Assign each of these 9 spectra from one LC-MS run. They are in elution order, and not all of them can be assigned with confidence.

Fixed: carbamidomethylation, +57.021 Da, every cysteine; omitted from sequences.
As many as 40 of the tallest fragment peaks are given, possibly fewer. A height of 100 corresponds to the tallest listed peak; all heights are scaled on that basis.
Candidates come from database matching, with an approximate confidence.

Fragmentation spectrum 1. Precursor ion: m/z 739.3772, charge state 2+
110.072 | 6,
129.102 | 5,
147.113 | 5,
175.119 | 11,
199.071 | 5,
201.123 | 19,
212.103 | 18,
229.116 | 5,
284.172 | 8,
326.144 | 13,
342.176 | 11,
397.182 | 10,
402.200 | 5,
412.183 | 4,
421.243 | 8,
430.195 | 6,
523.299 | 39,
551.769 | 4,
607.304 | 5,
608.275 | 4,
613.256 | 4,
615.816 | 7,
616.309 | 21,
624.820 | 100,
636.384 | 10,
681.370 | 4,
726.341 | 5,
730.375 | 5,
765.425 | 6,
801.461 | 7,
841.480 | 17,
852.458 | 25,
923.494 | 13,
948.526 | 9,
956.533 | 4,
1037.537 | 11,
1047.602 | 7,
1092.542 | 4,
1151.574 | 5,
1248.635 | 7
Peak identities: imm H 110.072, y1-H2O 129.102, y1 147.113, a2 201.123, internal PN 212.103, b2 229.116, y2 284.172, internal PNN 326.144, internal PNNA 397.182, y5 523.299, internal PNNASE 613.256, y12-H2O++ 615.816, y12-NH3++ 616.309, y12++ 624.820, y6 636.384, y7 765.425, y8 852.458, y9 923.494, y10 1037.537, y11 1151.574, y12 1248.635
Suggested sequence: DLPNNASEIPAAHK picked at isotope +1 - 0.99
Chemical formula: C63H101N19O22
Explained intensity: 73%
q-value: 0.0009
Order not shown by the fragments: D1-L2, P10-A12

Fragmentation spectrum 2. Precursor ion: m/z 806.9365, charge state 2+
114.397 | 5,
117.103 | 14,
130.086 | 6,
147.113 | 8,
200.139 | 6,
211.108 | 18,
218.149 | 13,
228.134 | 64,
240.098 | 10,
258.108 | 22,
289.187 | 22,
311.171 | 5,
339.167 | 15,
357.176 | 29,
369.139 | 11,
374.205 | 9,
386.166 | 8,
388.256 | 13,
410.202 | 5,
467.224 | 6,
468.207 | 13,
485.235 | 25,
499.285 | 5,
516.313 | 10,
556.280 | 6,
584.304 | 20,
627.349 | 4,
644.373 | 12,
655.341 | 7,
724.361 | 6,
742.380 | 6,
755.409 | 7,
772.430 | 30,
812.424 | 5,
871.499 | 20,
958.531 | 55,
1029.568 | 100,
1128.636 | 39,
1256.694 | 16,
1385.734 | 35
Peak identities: none
Suggested sequence: unassigned

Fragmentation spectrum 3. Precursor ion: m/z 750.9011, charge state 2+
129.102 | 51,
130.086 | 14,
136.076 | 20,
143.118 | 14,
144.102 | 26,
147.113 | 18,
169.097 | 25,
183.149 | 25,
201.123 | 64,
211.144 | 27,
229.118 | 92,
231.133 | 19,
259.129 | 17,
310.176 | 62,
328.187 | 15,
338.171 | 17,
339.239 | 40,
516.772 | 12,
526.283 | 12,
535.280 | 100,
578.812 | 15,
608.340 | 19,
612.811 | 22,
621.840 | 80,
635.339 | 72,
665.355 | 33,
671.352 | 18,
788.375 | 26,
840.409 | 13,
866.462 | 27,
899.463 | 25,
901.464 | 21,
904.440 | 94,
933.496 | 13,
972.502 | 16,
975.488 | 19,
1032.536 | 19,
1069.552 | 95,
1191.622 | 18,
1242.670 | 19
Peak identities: none
Suggested sequence: no confident match

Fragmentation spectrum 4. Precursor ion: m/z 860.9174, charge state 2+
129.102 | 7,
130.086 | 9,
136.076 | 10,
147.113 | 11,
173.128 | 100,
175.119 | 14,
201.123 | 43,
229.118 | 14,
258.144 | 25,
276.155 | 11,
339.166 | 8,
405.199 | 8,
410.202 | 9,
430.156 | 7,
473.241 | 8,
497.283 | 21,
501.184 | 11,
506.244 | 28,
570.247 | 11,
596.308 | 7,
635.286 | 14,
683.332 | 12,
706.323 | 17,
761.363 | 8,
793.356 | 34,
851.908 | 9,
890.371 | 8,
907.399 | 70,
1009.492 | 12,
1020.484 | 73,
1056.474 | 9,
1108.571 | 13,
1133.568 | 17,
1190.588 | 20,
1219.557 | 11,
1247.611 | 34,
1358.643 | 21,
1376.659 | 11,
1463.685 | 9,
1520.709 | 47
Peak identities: y1-H2O 129.102, y1-NH3 130.086, y1 147.113, a2 173.128, b2 201.123, b3 258.144, y2 276.155, y3 405.199, y4 506.244, b7-H2O 570.247, y5 635.286, b8-H2O 683.332, y6 706.323, y7 793.356, p-H2O++ 851.908, y8-NH3 890.371, y8 907.399, y9 1020.484, y10 1133.568, y11 1190.588, y12 1247.611, y13-H2O 1358.643, y13 1376.659, y14 1463.685, y15 1520.709
Suggested sequence: SIGST[+27.9949]GGLLNSAETEEK - 0.85; or SIGS[+27.9949]TGGLLNSAETEEK - 0.05
Chemical formula: C70H117N19O31
Explained intensity: 80%
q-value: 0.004
Order not shown by the fragments: S1-I2

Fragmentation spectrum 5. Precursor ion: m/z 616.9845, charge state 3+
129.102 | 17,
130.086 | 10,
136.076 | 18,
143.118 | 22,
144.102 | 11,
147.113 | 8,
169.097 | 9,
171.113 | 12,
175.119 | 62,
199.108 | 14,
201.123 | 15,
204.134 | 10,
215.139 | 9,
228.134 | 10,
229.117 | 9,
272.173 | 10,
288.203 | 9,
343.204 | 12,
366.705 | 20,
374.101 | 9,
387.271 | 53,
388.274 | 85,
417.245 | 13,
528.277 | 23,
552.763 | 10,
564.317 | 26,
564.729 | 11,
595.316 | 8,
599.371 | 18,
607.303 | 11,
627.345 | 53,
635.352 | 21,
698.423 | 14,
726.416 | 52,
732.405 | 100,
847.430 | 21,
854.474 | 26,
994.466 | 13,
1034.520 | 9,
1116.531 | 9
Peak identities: internal PA 169.097, y1 175.119, internal Q[+0.9840]V-CO 201.123, internal VQ 228.134, internal Q[+0.9840]V 229.117, y6++ 366.705, y3 417.245, b4 528.277, y9-H2O++ 552.763, y4 564.317, p-CH4SO+++ 595.316, b10++ 607.303, b5 627.345, y5 635.352, a6 698.423, b6 726.416, y6 732.405, y7 847.430, b7 854.474, y8 994.466, b9 1116.531
Suggested sequence: ERLQ[+0.9840]VVQM[+15.9949]DPAFLER picked at isotope +1 - 0.90
Chemical formula: C80H130N22O26S
Explained intensity: 60%
Order not shown by the fragments: E1-Q4, L13-E14

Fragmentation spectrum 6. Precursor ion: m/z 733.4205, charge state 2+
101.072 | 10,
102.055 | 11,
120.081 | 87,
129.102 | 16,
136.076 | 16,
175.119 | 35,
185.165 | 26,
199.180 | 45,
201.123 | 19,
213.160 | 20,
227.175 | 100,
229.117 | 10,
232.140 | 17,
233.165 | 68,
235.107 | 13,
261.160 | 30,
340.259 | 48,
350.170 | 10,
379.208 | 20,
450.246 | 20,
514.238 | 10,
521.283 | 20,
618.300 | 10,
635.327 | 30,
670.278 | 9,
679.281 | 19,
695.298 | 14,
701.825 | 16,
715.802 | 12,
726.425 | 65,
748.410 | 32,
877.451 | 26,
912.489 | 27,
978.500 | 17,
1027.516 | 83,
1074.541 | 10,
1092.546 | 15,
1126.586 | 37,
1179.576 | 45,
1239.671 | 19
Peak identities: none
Suggested sequence: unknown

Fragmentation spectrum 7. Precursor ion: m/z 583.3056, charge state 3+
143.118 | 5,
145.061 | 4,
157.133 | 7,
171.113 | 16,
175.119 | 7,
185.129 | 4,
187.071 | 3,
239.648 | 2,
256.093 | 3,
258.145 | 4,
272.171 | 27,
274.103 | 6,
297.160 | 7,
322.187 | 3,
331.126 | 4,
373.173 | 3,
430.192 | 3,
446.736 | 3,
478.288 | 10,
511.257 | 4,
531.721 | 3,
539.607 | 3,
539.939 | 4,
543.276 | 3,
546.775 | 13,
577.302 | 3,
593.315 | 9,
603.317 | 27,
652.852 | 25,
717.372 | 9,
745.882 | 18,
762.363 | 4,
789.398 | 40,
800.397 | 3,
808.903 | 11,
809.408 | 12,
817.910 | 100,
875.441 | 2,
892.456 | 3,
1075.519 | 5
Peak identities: none
Suggested sequence: unidentified

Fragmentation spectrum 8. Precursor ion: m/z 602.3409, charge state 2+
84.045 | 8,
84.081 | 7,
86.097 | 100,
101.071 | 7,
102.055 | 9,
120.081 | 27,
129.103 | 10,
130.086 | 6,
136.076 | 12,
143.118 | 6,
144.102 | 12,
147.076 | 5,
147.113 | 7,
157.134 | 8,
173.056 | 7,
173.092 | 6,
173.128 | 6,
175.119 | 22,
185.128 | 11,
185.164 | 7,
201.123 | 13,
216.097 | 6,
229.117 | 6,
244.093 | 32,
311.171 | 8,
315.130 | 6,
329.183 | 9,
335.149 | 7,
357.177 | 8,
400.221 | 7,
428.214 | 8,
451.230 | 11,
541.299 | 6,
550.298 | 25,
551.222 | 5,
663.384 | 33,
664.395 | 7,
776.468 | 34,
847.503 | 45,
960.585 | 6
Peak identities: none
Suggested sequence: not identified

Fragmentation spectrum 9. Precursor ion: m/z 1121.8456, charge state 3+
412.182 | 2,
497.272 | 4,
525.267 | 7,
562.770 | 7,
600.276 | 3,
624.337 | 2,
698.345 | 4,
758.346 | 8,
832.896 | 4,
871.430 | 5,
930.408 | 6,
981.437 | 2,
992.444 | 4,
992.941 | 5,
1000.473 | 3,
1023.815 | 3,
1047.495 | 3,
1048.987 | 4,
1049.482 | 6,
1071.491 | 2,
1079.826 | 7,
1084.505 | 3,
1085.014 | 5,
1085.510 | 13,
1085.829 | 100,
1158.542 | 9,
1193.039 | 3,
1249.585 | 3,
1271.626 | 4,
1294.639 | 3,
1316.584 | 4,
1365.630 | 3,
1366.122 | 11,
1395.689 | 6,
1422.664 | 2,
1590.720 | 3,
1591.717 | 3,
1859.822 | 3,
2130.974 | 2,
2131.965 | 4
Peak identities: y4 600.276, y6 758.346, y7 871.430, y8 1000.473
Suggested sequence: DAAIAIANDRN[+0.9840]GITQGDCSSLMSEIGTYFDR picked at isotope +1 - 0.50; or DAAIAIAN[+0.9840]DRNGITQGDCSSLMSEIGTYFDR picked at isotope +1 - 0.05

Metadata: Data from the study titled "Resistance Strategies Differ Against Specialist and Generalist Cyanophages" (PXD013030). The peptides come from proteins digested with trypsin. Note that the data were acquired on Q Exactive with HCD fragmentation.